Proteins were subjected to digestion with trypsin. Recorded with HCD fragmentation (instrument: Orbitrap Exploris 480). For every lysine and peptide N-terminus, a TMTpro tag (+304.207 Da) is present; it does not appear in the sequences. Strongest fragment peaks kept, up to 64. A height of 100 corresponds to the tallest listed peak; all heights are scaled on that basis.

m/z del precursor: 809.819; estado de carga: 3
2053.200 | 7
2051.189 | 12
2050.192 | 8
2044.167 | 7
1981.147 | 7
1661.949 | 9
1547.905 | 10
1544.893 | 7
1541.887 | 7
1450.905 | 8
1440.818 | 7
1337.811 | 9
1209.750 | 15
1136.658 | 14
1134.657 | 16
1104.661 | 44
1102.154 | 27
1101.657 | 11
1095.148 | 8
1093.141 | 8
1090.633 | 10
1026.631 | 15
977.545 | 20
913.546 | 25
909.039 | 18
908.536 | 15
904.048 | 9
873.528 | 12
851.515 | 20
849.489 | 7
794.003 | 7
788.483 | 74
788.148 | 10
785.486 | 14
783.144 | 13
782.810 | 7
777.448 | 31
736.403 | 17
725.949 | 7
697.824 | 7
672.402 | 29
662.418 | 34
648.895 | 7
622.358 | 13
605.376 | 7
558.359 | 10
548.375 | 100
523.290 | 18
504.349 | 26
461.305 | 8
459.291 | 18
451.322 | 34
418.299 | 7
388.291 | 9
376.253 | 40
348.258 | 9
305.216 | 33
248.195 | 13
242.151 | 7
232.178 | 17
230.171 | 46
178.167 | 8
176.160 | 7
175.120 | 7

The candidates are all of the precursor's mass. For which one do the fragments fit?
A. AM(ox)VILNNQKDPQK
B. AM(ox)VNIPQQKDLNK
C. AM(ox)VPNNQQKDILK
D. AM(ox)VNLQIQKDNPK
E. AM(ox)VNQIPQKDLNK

Answer: D
Matched fragment ions of the b and y series: 4 for A, 6 for B, 4 for C, 16 for D and 8 for E.

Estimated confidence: high, 99%
Fragment annotation: 548.375 is y2, 788.483 is prec-CH4SO 3+, 376.253 is b1, 662.418 is y3, 451.322 is y1, 305.216 is tag ion, 777.448 is y4, 672.402 is b4-CH4SO, 913.546 is b6-CH4SO, 977.545 is b6, 459.291 is b2-CH4SO, 523.290 is b2, 736.403 is b4, 1026.631 is b7-CH4SO, 1209.750 is y5, 785.486 is b5-CH4SO, 622.358 is b3, 1090.633 is b7, 558.359 is b3-CH4SO, 1337.811 is y6, 348.258 is a1, 1450.905 is y7, 725.949 is y7 2+, 605.376 is y5 2+, 849.489 is b5